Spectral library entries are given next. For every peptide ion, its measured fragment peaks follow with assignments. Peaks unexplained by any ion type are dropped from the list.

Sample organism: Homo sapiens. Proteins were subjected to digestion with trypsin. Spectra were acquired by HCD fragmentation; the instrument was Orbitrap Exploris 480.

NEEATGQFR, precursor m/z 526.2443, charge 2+
216.099	716 "a2"
244.095	366 "b2"
322.188	233 "y2"
507.264	410 "y4"
608.318	608 "y5"
679.353	999 "y6"
808.398	935 "y7"
P(correct): 0.99